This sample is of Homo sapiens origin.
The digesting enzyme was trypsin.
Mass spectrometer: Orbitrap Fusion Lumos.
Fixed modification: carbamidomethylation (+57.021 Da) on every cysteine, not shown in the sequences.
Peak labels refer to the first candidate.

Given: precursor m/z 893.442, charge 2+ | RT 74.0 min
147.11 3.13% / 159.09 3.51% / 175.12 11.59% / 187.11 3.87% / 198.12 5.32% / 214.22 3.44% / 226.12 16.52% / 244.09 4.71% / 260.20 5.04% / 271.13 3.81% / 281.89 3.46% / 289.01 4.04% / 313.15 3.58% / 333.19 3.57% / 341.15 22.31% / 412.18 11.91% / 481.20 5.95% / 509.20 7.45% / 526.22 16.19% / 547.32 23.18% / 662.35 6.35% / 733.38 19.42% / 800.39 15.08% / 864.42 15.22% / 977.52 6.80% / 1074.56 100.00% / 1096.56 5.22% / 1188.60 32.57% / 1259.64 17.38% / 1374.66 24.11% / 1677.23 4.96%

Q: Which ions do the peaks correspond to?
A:
175.12: y_1
187.11: b_2
198.12: internal PQ-CO
226.12: internal PQ
244.09: internal QD
313.15: internal SPQ
341.15: internal PQD
412.18: internal PQDA
526.22: internal PQDAN
547.32: y_5
662.35: y_6
733.38: y_7
800.39: y_15++
864.42: y_8
977.52: y_9
1074.56: y_10
1188.60: y_11
1259.64: y_12
1374.66: y_13

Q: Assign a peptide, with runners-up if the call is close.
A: VSPQDANPLMAN[Deamidated]GTLTR (firm)

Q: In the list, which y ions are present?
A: y1, y5, y6, y7, y8, y9, y10, y11, y12, y13 and y15.

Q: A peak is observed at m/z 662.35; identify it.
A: m/z 662.35 is y_6: the last 6 residues (NGTLTR), charge 1+.

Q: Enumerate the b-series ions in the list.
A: b2.

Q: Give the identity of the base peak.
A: The peak at m/z 1074.56 comes from y_10, that is, the last 10 residues (PLMANGTLTR), charge 1+.